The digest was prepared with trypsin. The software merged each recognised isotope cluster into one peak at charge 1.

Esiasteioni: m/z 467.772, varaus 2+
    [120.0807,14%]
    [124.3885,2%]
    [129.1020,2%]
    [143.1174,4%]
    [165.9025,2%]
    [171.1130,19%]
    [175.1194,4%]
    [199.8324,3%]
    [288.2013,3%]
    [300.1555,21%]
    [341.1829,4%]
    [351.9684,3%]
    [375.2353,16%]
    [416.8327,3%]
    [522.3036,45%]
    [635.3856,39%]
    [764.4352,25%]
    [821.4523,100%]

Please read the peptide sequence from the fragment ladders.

Charge 2+ and m/z 467.772 put the neutral mass of the precursor at 933.529 Da.

With water plus a proton (19.018) as the starting point, the y ladder from the C-terminus reads:
y1 175.1194: +156.1016 = R
y2 288.2013: +113.0819 = L/I
y3 375.2353: +87.0340 = S
y4 522.3036: +147.0683 = F
y5 635.3856: +113.0820 = L/I
y6 764.4352: +129.0496 = E
y7 821.4523: +57.0171 = G
From: last y ion; to: whole peptide (MH+); difference: 113.08 = L/I

b ladder from the N-terminus, baseline proton = 1.007:
b2 171.1130: +170.1057 = possibly A + V, or G + L/I
b3 300.1555: +129.0425 = E

Answer: the peptide is LGELFSLR, with calculated mass 933.528 Da. Note that the steps do not separate L from I.

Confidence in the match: 0.99
Identified fragments:
mz,ion
175.1194,y1
288.2013,y2
375.2353,y3
522.3036,y4
635.3856,y5
764.4352,y6
821.4523,y7
171.1130,b2
300.1555,b3
143.1174,a2
120.0807,imm. F